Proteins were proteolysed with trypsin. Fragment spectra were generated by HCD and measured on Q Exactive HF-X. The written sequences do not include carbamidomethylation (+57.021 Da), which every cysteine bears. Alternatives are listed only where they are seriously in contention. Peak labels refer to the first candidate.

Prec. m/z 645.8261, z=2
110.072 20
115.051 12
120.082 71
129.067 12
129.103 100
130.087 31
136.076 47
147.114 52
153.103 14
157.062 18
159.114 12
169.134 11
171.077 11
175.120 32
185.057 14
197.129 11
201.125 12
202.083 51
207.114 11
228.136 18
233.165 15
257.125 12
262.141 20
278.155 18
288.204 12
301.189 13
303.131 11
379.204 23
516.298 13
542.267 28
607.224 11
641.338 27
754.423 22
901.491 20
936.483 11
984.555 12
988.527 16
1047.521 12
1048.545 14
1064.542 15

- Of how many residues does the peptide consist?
  11 residues long.

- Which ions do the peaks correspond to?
  120.082 → imm. F
129.103 → y1-H2O
130.087 → y1-NH3
136.076 → imm. Y
147.114 → y1
185.057 → b2-NH3
202.083 → b2
278.155 → y2
303.131 → b3
379.204 → y3
542.267 → y4
641.338 → y5
754.423 → y6
901.491 → y7
988.527 → y8

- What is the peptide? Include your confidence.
  SNTSFIVYTMK (99%)

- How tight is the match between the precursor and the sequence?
  By calculation the m/z is 645.8236, which means an error of +3.9 ppm.

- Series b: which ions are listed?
  b2 and b3.

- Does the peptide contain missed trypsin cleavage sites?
  There are none.

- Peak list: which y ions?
  y1, y2, y3, y4, y5, y6, y7 and y8.